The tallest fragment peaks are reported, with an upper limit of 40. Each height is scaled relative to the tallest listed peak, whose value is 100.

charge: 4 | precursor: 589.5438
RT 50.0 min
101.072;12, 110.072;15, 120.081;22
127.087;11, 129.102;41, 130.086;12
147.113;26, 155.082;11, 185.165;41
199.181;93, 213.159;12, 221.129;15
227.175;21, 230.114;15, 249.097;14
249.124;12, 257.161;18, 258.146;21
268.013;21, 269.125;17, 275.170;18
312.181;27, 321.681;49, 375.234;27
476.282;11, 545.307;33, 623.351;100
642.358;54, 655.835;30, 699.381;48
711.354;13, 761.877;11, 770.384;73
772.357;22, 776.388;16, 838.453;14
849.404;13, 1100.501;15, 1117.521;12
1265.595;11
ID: VLQHYQESDKGEELGPGNVQK [90%]
Matched intensity: 45%
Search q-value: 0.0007
Protein: Mitochondrial carrier homolog 2 (MTCH2, Q9Y6C9)
Precursor neutral mass: 2354.146 Da
Matched peaks:
147.113 y1
275.170 y2
545.307 y5
642.358 y6
321.681 y6 2+
699.381 y7
213.159 b2
1100.501 b9
772.357 b13 2+
129.102 y1-H2O
130.086 y1-NH3
257.161 y2-H2O
258.146 y2-NH3
849.404 y16-NH3 2+
185.165 a2
269.125 internal PGN
101.072 Q immonium
110.072 H immonium

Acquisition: Organism of origin: Homo sapiens. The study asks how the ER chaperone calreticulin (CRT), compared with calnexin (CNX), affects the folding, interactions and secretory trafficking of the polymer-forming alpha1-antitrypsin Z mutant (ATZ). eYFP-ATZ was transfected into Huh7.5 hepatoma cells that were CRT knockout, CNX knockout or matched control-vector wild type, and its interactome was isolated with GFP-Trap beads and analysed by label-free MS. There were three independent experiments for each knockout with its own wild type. Experimental condition: strain: Huh7.5; material: hepatoma cells; treatment: transfected with eYFP-ATZ; extract: GFP-Trap pull-down of eYFP-ATZ. Digested with trypsin. Acquired with HCD fragmentation.